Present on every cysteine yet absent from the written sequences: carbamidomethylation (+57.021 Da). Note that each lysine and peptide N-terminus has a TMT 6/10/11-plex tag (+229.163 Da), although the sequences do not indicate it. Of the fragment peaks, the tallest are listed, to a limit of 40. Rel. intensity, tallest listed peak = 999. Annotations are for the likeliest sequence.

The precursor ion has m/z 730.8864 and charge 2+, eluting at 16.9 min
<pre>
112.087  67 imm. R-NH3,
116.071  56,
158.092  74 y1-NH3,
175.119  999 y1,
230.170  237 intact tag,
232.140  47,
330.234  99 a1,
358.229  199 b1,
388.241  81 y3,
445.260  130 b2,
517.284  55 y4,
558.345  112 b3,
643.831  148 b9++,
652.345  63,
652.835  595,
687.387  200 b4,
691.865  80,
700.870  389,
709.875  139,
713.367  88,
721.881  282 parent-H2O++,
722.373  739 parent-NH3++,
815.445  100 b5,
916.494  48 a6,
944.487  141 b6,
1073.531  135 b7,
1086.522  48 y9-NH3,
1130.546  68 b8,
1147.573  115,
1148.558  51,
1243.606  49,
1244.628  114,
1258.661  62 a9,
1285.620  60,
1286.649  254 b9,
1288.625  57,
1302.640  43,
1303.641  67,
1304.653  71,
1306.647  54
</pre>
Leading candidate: QSLEQEEGRR
Probability: 99%
Other contenders: none close
Mods: only the fixed ones
Formula: C56[13C]4H102N19[15N]O22
Calculated mass: 1459.7582 Da
Error: +0.0 ppm
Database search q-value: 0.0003
Taxon: Rattus norvegicus
Neutral mass: 1459.758 Da

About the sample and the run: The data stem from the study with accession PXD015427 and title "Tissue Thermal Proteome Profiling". The sample was taken from Rattus norvegicus. Cleavage enzyme: trypsin. For these measurements the instrument was Q Exactive and fragmentation was done by HCD.